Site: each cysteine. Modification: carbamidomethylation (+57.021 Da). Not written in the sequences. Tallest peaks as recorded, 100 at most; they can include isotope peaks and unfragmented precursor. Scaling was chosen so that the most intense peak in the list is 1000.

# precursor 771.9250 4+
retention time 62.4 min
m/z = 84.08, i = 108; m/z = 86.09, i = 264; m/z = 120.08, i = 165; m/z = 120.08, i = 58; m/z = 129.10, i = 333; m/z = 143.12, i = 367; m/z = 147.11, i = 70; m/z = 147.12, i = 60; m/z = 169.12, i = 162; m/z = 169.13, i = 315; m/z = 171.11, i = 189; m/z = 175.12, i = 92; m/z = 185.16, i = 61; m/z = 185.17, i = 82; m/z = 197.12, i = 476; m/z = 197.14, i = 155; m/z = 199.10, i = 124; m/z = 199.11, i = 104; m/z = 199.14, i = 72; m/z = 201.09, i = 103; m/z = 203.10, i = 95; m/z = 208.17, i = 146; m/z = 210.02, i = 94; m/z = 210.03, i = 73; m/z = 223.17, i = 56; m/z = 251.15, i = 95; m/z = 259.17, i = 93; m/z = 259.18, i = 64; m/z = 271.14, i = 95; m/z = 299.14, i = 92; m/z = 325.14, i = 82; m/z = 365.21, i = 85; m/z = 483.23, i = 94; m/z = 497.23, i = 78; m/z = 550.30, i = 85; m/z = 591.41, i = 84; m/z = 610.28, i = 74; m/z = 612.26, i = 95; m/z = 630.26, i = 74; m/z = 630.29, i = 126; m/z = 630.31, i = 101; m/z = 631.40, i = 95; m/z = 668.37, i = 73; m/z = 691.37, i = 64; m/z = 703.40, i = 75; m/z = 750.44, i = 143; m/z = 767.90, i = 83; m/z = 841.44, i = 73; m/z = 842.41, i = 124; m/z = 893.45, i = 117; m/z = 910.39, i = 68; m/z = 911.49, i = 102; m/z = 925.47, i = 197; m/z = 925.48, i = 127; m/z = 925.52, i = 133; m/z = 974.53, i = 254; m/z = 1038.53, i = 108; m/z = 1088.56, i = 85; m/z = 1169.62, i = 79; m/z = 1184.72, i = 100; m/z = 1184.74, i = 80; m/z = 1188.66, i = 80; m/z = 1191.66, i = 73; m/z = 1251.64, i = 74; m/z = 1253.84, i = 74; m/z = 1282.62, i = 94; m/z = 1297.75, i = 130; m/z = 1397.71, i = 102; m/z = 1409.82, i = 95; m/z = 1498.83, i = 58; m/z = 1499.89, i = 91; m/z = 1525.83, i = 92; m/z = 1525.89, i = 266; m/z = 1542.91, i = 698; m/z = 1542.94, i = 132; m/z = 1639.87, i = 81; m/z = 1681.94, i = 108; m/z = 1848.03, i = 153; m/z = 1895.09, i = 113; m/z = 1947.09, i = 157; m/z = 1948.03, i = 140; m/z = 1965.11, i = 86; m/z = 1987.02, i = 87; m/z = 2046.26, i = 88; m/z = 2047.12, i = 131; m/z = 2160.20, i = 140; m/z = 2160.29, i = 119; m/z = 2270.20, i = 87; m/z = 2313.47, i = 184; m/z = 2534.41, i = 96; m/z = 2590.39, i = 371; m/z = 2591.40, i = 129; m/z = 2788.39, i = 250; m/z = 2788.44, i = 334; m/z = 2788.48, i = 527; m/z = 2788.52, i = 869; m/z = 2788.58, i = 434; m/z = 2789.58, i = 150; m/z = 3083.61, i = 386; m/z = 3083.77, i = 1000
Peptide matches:
1. VPVPTGSATDLVVTLQREVTKDEVNAAFK (0.90)
Mods: none | Chemical formula: C136H226N36O45 | Calculated monoisotopic mass: 3083.6503 Da | Error: +6.7 ppm | Measured neutral mass: 3083.671 Da
Assignments: 147.11 y1, 550.30 y5, 893.45 y8, 1948.03 y17, 974.53 y17²⁺, 2047.12 y18, 2160.20 y19, 1188.66 y21²⁺, 925.47 b10, 1038.53 b11, 129.10 y1-H2O, 691.37 b8-H2O, 169.13 a2, 120.08 imm(F)

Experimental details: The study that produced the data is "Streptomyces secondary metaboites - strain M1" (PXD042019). Origin (species): Streptomyces globisporus. The proteins underwent trypsin digestion. Spectra from TripleTOF 5600.